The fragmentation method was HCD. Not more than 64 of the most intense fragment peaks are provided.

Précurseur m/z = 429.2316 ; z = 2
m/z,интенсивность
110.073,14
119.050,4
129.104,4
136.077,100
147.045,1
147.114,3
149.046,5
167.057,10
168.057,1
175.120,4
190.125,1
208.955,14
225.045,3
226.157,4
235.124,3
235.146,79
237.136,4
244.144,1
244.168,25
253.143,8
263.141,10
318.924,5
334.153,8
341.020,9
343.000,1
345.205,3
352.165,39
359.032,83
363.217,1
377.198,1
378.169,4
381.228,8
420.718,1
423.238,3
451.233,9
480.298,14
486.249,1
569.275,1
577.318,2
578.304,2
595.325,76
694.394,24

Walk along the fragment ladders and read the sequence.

With a charge of 2+, the precursor at m/z 429.2316 amounts to 856.449 Da as a neutral molecule.

The y series is read from the C-terminus and starts from water plus a proton (19.018):
y1 147.114: +128.096 = K
y2 244.168: +97.054 = P
y3 381.228: +137.060 = H
y4 480.298: +99.070 = V
y5 595.325: +115.027 = D
y6 694.394: +99.069 = V
Between the last y ion and the whole peptide (MH+): 163.06 = Y

Take a proton (1.007) as the start and read the b series from the N-terminus:
b2 263.141: +262.134 = tentatively V + Y, order unknown
b3 378.169: +115.028 = D

The peptide assignment is YVDVHPK, for which the calculated mass is 856.444 Da.

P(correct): 99%
Interpreted peaks: immonium H 110.073, y1-H2O 129.104, immonium Y 136.077, y1 147.114, y2-H2O 226.157, internal HP 235.124, a2 235.146, internal VH 237.136, y2 244.168, b2 263.141, internal DVH 352.165, y3-H2O 363.217, b3 378.169, y3 381.228, precursor-NH3++ 420.718, internal VDVH 451.233, y4 480.298, y5-H2O 577.318, y5-NH3 578.304, y5 595.325, y6 694.394